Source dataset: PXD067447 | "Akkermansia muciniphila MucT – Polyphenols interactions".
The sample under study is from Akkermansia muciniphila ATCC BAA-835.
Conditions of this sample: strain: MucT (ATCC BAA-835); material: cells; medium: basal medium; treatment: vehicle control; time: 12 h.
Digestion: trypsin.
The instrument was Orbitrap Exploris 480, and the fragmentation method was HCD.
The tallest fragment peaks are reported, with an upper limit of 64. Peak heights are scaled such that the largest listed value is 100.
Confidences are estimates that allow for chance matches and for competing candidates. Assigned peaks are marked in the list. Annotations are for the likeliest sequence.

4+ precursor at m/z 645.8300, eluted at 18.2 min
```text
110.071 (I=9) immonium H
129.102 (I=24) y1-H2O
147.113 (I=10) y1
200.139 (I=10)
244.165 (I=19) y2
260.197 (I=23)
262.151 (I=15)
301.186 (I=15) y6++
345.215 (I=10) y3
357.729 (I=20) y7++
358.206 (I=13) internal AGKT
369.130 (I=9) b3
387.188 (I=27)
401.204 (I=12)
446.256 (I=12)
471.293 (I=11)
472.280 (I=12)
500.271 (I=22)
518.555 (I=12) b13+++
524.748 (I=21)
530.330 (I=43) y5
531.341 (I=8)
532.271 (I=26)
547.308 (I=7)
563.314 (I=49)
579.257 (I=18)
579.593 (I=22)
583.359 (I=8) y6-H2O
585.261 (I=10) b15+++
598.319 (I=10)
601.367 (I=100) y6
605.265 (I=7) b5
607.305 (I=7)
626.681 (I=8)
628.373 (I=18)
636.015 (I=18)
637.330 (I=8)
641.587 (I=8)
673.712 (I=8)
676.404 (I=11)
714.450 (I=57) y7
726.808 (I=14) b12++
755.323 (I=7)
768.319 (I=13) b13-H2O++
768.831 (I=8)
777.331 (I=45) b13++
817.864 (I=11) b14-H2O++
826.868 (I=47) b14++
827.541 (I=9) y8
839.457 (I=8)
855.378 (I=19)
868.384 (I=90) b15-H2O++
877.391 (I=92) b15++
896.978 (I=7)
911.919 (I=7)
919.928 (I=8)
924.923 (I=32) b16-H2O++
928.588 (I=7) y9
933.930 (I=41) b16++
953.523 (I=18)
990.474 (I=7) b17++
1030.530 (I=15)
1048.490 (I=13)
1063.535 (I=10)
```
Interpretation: C[Propionamide]GHHVEFNERGDTVTIIAGKTPK
Estimated confidence: 70%